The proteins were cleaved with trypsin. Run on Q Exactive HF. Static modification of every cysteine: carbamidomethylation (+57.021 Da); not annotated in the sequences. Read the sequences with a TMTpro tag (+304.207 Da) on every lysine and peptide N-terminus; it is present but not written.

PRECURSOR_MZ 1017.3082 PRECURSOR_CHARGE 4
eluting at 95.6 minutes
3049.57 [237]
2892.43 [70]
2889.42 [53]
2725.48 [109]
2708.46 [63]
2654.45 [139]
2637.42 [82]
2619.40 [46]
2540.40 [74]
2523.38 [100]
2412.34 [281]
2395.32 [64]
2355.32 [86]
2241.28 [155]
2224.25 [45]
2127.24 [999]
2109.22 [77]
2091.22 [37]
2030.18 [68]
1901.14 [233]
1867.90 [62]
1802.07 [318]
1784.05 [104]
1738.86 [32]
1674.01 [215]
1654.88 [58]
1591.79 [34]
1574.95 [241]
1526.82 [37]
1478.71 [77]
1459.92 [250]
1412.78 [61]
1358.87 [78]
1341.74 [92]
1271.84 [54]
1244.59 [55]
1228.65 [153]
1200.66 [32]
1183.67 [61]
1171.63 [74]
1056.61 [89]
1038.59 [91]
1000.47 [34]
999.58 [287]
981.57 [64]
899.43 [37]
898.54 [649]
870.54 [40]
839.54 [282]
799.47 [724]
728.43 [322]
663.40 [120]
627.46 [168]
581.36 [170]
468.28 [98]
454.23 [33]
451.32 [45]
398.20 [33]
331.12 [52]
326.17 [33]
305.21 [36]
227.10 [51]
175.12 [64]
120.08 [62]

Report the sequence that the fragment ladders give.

Since the precursor at m/z 1017.3082 has charge 4+, its neutral mass is 4065.204 Da.

The y series goes from the C-terminus, and its starting value is water plus a proton (19.018):
y1 175.12: +156.10 = R
y(n) 627.46: +452.34 = a stretch of undetermined residues
y(n) 839.54: +212.08 = a gap, perhaps D + P
y(n) 1271.84: +432.30 = K(+304.21)
y(n) 1358.87: +87.03 = S
y(n) 1459.92: +101.05 = T
y(n) 1574.95: +115.03 = D
y(n) 1674.01: +99.06 = V
y(n) 1802.07: +128.06 = Q
y(n) 1901.14: +99.07 = V
y(n) 2030.18: +129.04 = E
y(n) 2127.24: +97.06 = P
y(n) 2241.28: +114.04 = N
y(n) 2355.32: +114.04 = N
y(n) 2412.34: +57.02 = G
y(n) 2540.40: +128.06 = Q
y(n) 2654.45: +114.05 = N
y(n) 2725.48: +71.03 = A
Gap from the last y ion to MH+: 1340.73 = a stretch of undetermined residues

We read the b series from the N-terminus, starting from a proton (1.007):
b1 468.28: +467.27 = Y with the terminal +304.21
b2 581.36: +113.08 = L/I
b3 728.43: +147.07 = F
b4 799.47: +71.04 = A
b5 898.54: +99.07 = V
b6 999.58: +101.04 = T
b7 1056.61: +57.03 = G
b8 1171.63: +115.02 = possibly D
b9 1228.65: +57.02 = G
b10 1341.74: +113.09 = L/I
b11 1412.78: +71.04 = A
b12 1526.82: +114.04 = N
b13 1654.88: +128.06 = Q

Putting the steps together: YLFAVTG{115.02}GLANQGNNPEVQVDTSK{212.08}{452.34}R. This is not a full sequence. L is written for L/I.

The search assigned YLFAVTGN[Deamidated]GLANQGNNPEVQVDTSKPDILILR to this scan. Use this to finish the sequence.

Gap 115.02 -> N[Deamidated] (115.027)
Gap 212.08 -> PD (212.080)
Gap 452.34 -> ILIL (452.336)
Its calculated mass is 4065.203 Da, and the precursor gives 4065.204.

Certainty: 0.99
Fragment matches:
2127.24	y16+
799.47	b4+
898.54	b5+
728.43	b3+
1802.07	y13+
999.58	b6+
839.54	y7+
2412.34	y19+
1459.92	y10+
1574.95	y11+
1901.14	y14+
1674.01	y12+
581.36	b2+
627.46	y5+
2241.28	y17+
1228.65	b9+
2654.45	y21+
2725.48	y22+
1784.05	y13-H2O+
2523.38	y20-NH3+
468.28	b1+
1341.74	b10+
1038.59	b7-H2O+
1056.61	b7+
2355.32	y18+
2637.42	y21-NH3+
1358.87	y9+
2109.22	y16-H2O+
2540.40	y20+
1171.63	b8+
2030.18	y15+
2395.32	y19-NH3+
175.12	y1+
981.57	b6-H2O+
2708.46	y22-NH3+
120.08	Imm-F
1412.78	b11+
1654.88	b13+
1271.84	y8+
331.12	int(TGN[Deamidated]G)
227.10	int(PE)
2224.25	y17-NH3+
870.54	a5+
1526.82	b12+
305.21	cleaved tag
454.23	int(PEVQ)
326.17	int(PEV)
1200.66	a9+